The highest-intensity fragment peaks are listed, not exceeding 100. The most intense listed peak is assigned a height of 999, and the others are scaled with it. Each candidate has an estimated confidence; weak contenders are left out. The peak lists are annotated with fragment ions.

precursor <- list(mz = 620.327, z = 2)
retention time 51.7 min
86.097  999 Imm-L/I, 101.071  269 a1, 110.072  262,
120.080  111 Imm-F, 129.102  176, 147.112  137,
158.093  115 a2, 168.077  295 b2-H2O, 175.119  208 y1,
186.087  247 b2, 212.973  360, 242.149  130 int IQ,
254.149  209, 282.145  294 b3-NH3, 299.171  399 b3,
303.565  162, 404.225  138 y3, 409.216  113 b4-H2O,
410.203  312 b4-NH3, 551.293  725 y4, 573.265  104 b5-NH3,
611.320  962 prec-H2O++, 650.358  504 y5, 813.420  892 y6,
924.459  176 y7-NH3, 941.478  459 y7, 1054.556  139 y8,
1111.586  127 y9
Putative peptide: QGIQYVFQTR
Probability correct: 0.99
PTMs: none | Elemental formula: C56H86N16O16 | Explained intensity: 86% | Bonds covered: 8 of 9 | From protein: Alanine--glyoxylate aminotransferase (AGXT, A7MBF1) | Residues whose order the peaks leave open: Q8-T9

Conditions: The sample analysed here came from Bos taurus. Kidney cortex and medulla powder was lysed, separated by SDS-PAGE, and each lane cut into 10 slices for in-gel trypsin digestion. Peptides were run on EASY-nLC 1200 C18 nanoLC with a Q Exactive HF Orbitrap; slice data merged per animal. Sample details: strain: German Holstein; material: kidney cortex and medulla; medium: total mixed ration, 15% crude protein. The proteins had been digested by trypsin. Instrument used: Q Exactive HF.